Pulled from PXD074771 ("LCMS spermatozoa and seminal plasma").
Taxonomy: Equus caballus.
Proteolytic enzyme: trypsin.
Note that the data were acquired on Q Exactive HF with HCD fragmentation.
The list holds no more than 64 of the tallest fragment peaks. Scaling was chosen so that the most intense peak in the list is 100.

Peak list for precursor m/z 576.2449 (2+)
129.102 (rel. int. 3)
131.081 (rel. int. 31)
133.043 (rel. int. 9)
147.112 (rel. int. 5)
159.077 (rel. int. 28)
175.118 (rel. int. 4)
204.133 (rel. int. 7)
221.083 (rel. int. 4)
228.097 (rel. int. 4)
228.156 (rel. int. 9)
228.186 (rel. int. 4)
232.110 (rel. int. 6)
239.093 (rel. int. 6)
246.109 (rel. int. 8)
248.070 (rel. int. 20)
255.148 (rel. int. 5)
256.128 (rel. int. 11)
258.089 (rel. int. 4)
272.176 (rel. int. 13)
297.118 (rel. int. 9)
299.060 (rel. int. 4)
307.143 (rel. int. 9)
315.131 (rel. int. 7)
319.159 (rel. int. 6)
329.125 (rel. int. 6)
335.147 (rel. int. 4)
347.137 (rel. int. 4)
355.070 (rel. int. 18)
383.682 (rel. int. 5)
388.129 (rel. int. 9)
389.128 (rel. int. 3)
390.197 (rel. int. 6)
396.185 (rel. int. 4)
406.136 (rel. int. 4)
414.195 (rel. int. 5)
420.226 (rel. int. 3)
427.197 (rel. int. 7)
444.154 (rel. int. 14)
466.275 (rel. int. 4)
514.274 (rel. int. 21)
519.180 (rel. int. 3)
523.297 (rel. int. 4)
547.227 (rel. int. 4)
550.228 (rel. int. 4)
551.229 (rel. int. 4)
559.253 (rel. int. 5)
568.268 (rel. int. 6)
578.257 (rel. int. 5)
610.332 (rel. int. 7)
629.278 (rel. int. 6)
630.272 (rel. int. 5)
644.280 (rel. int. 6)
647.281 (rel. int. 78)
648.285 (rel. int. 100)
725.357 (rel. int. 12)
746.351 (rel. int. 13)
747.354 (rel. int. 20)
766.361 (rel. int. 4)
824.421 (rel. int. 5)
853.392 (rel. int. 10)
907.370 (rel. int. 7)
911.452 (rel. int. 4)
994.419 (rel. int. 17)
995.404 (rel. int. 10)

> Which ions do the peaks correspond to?
| m/z | ion |
|---|---|
| 147.112 | y(1) |
| 204.133 | y(2) |
| 319.159 | y(3) |
| 390.197 | y(4) |
| 550.228 | y(5) |
| 647.281 | y(6) |
| 746.351 | y(7) |
| 159.077 | b(2) |
| 246.109 | b(3) |
| 406.136 | b(4) |
| 129.102 | y(1)-H2O |
| 629.278 | y(6)-H2O |
| 228.097 | b(3)-H2O |
| 388.129 | b(4)-H2O |
| 131.081 | a(2) |
| 329.125 | internal PC[Carbamidomethyl]A |
| 347.137 | internal SC[Carbamidomethyl]V |
| 444.154 | internal PC[Carbamidomethyl]AD |
| 133.043 | immonium C(cam) |

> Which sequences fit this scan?
SASC[Carbamidomethyl]VPC[Carbamidomethyl]ADGK
Probability correct: 99%
Close rivals: none

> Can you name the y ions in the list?
y1, y2, y3, y4, y5, y6 and y7.